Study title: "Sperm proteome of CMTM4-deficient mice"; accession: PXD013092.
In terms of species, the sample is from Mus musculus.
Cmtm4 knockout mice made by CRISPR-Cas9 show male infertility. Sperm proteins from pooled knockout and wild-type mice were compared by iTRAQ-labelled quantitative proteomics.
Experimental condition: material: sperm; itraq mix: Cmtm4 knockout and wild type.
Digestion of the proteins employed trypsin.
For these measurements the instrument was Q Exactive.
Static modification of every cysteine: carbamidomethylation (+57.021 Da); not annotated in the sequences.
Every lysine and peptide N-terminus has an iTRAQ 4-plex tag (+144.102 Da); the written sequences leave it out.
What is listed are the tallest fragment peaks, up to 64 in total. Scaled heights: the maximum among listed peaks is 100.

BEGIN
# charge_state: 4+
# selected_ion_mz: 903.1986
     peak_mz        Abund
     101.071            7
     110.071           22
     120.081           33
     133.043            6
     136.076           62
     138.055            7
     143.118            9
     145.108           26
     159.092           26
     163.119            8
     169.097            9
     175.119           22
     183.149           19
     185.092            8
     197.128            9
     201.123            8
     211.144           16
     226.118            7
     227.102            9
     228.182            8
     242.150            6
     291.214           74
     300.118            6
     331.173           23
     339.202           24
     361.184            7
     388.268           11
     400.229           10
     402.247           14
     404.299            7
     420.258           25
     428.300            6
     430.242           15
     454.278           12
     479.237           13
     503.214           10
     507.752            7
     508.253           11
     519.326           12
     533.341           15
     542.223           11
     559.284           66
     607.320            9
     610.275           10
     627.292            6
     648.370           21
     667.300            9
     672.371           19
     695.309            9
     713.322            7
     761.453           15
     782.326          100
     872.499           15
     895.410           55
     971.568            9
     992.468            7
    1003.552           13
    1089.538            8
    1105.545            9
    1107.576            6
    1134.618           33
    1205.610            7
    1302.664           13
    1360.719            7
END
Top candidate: GYNMGDIPIQISGTNYYLYPSDGGQIEVEK (confidence 0.99)
Modified residues: only the fixed ones; Theoretical neutral mass: 3608.7589 Da; Mass error: +1.8 ppm; Explained intensity: 54%; Neutral mass: 3608.765 Da; Residues the ladder does not order: G1-N3, Q10-Y19, S21-D22, G23-Q25
Fragment assignments:
- 291.214: y1 +K
- 420.258: y2 +E
- 519.326: y3 +V
- 648.370: y4 +E
- 761.453: y5 +I
- 1003.552: y8 +GGQ
- 1205.610: y10 +SD
- 1302.664: y11 +P
- 479.237: b3 +GYN
- 610.275: b4 +M
- 667.300: b5 +G
- 782.326: b6 +D
- 895.410: b7 +I
- 992.468: b8 +P
- 1105.545: b9 +I
- 402.247: y2-H2O
- 183.149: internal IP-CO
- 185.092: internal PS
- 201.123: internal IS
- 211.144: internal IP
- 242.150: internal IQ
- 300.118: internal PSD
- 339.202: internal PIQ
- 542.223: internal TNYY
- 101.071: Imm-Q
- 136.076: Imm-Y
- 145.108: cleaved tag